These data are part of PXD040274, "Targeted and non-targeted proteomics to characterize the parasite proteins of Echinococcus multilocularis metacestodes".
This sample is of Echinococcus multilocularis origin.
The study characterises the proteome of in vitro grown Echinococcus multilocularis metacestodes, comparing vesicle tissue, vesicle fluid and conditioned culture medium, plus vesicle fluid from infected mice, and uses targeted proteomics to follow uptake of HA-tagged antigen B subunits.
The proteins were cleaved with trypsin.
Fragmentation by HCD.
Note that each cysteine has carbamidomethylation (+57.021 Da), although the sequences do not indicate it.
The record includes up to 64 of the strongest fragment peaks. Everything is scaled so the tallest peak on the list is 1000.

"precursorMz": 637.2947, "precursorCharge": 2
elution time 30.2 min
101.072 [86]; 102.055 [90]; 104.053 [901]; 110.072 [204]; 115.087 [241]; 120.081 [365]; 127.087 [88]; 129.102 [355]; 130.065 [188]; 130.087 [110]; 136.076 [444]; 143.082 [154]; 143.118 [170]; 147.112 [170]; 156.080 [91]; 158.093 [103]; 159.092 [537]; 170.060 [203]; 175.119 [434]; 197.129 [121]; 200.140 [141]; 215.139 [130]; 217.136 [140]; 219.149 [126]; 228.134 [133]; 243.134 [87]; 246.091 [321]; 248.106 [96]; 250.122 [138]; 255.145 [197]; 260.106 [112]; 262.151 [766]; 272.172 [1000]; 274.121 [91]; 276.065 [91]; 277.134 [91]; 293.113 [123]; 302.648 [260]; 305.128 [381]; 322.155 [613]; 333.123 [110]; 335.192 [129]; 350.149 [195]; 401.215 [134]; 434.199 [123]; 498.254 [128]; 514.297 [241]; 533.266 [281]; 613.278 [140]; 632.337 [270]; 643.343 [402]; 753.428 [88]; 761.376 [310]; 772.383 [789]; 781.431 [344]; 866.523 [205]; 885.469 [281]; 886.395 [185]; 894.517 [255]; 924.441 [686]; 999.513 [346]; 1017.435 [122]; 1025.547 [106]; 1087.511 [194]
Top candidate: WYYEVVGDSR
Confidence in the match: near certain
Mods: none | Molecular formula: C59H80N14O18 | Backbone bonds with an ion: 8 of 9 | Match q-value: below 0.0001 | Protein: Acetyl-coenzyme A synthetase (EmuJ_000817300, A0A068YEE1) | Residues: 427-436 | Species: Echinococcus multilocularis | Residues the ladder does not order: G7-D8
Ion assignments: {"y2": 262.151, "y8": 924.441, "a2": 322.155, "imm W": 159.092, "imm Y": 136.076, "y1": 175.119, "y7": 761.376, "y5": 533.266, "y6": 632.337, "b2": 350.149, "y9": 1087.511, "y4": 434.199, "y1-NH3": 158.093, "imm E": 102.055}
Further peaks fit a co-eluting peptide: AAMNLEEIEPR, 2+, precursor 636.81. Ions: b2 143.082, y2 272.172, b3 274.121, y3 401.215, y4 514.297, y5 643.343, y6 772.383, y7 885.469, y8 999.513